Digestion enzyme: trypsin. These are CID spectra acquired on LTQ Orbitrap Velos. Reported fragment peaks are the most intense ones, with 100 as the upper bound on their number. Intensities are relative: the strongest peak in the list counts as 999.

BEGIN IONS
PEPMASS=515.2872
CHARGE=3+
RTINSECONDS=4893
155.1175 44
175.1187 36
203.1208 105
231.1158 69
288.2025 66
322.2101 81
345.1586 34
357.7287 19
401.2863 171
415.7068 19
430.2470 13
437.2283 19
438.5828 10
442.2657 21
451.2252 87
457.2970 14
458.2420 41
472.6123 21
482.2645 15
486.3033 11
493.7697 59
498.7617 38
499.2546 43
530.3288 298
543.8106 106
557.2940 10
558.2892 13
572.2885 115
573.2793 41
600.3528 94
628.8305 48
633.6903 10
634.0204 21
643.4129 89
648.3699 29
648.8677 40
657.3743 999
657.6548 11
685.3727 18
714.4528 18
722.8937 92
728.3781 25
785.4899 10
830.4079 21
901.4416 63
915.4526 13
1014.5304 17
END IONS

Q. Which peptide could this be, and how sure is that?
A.
- VMNLDKEALEILR, almost certain, 99%

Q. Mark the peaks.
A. 175.1187 y1, 288.2025 y2, 401.2863 y3, 530.3288 y4, 643.4129 y5, 322.2101 y5++, 714.4528 y6, 357.7287 y6++, 543.8106 y9++, 600.3528 y10++, 657.3743 y11++, 438.5828 y11+++, 722.8937 y12++, 482.2645 y12+++, 231.1158 b2, 345.1586 b3, 458.2420 b4, 830.4079 b7, 415.7068 b7++, 901.4416 b8, 451.2252 b8++, 1014.5304 b9, 572.2885 b10++, 628.8305 b11++, 685.3727 b12++, 648.3699 y11-H2O++, 498.7617 b9-H2O++, 499.2546 b9-NH3++, 203.1208 a2, 430.2470 a4, 442.2657 internal KEAL, 648.8677 y11-H2O++ M+1